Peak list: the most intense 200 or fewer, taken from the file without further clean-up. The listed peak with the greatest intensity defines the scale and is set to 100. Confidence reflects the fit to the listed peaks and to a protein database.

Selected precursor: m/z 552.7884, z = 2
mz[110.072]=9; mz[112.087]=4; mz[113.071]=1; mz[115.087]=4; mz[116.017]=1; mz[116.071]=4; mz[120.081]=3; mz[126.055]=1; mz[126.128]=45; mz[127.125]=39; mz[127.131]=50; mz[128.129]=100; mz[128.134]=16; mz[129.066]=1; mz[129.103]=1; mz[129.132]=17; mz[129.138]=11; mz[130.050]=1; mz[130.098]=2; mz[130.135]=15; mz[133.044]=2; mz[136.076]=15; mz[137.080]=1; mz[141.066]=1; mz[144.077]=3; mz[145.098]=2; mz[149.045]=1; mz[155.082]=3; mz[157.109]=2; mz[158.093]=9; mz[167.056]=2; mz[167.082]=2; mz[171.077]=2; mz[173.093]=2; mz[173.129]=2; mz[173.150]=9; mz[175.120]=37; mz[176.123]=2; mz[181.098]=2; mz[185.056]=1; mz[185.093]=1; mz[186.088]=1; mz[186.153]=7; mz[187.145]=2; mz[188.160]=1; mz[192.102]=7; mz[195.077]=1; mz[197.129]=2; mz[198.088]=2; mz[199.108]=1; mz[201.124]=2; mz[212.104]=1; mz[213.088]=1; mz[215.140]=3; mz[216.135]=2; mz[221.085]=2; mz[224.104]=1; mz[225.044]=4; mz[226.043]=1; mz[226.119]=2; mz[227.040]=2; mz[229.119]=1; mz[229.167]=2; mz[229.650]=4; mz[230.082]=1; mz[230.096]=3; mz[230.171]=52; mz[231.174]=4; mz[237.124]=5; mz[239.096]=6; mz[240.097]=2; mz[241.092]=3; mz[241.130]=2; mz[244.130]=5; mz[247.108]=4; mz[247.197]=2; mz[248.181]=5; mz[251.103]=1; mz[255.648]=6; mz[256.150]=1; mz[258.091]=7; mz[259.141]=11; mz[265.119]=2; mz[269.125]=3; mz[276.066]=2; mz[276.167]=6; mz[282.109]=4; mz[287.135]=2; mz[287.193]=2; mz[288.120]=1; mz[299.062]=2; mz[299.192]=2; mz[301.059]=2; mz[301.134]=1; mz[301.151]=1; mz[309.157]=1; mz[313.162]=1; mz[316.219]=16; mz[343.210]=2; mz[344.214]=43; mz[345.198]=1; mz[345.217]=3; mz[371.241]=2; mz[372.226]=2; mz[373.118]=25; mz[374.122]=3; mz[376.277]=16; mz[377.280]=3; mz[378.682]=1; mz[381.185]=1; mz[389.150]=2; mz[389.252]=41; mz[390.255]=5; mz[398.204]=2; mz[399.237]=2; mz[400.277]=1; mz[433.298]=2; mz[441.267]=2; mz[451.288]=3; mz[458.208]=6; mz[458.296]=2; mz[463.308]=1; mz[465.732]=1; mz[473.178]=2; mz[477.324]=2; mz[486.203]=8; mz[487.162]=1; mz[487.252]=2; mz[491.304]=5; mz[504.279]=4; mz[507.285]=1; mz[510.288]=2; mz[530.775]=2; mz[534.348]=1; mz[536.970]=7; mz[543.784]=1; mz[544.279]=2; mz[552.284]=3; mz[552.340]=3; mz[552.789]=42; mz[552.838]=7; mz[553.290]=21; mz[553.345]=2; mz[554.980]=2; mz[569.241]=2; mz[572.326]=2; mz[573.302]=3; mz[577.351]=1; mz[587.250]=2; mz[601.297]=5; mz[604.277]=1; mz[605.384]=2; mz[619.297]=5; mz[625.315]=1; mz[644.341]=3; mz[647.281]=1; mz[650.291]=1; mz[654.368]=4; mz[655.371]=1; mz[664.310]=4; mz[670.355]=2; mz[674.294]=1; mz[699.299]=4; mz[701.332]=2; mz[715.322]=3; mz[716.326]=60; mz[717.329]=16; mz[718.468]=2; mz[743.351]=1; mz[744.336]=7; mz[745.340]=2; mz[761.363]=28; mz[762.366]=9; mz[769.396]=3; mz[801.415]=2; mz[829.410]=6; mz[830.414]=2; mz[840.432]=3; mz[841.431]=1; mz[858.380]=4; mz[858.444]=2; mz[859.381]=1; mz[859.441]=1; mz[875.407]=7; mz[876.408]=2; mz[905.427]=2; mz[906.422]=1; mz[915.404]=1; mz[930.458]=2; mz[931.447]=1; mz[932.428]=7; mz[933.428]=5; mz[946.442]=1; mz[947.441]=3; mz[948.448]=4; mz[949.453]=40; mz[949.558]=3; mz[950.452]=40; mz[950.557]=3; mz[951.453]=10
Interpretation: [+229.1629]-NPC[+57.0215]N[+0.9840]ITR
Probability correct: 99%
Next best: none
Formula: C42[13C]4H78N13[15N]O15S | Calculated monoisotopic mass: 1103.5596 Da | Precursor mass error: +2.4 ppm | Species: Mus musculus | Precursor neutral mass: 1103.562 Da
Peak labels:
m/z 128.129: tag reporter
m/z 716.326: b4
m/z 230.171: whole tag
m/z 127.131: tag reporter
m/z 126.128: tag reporter
m/z 344.214: b1
m/z 552.789: parent(2+)
m/z 389.252: y3
m/z 127.125: tag reporter
m/z 175.120: y1
m/z 761.363: y6
m/z 373.118: int. PC[+57.0215]N[+0.9840]
m/z 553.290: parent(2+) M+1
m/z 129.132: tag reporter
m/z 717.329: b4 M+1
m/z 128.134: tag reporter
m/z 316.219: a1
m/z 130.135: tag reporter
m/z 129.138: tag reporter
m/z 259.141: y2-17
m/z 762.366: y6 M+1
m/z 158.093: y1-17
m/z 486.203: int. PC[+57.0215]N[+0.9840]I
m/z 744.336: y6-17
m/z 258.091: int. PC[+57.0215]
m/z 276.167: y2
m/z 829.410: b5
m/z 601.297: b3
m/z 390.255: y3 M+1
m/z 244.130: y4-17(2+)
m/z 504.279: y4
m/z 112.087: imm(R-17)
m/z 664.310: y5
m/z 699.299: b4-17
m/z 231.174: whole tag M+1
m/z 374.122: int. PC[+57.0215]N[+0.9840] M+1
m/z 345.217: b1 M+1
m/z 230.096: int. PC[+57.0215]-28
m/z 215.140: int. IT
m/z 573.302: a3
m/z 201.124: int. N[+0.9840]I-28
m/z 745.340: y6-17 M+1
m/z 197.129: int. IT-18
m/z 544.279: parent-17(2+)
m/z 587.250: int. PC[+57.0215]N[+0.9840]IT
m/z 276.066: int. C[+57.0215]N[+0.9840]
m/z 372.226: y3-17
m/z 441.267: b2
m/z 487.252: y4-17
m/z 801.415: a5
m/z 830.414: b5 M+1
m/z 133.044: imm(C(cam))
m/z 176.123: y1 M+1
m/z 371.241: y3-18
m/z 930.458: b6
m/z 389.150: int. C[+57.0215]N[+0.9840]I
m/z 187.145: int. IT-28
m/z 157.109: y1-18
m/z 381.185: y6(2+)
m/z 229.119: int. N[+0.9840]I
m/z 931.447: b6 M+1
m/z 743.351: y6-18
m/z 543.784: parent-18(2+)
m/z 647.281: y5-17

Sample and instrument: Species of origin: Mus musculus. Islet proteins digested, TMT labeled, sequential TiO2 enrichment of phosphopeptides and formerly sialylated N-linked glycopeptides; LC-MS/MS on Orbitrap Fusion Lumos and Q Exactive HF. Conditions of this sample: strain: C57BL/6J; material: pancreatic islets.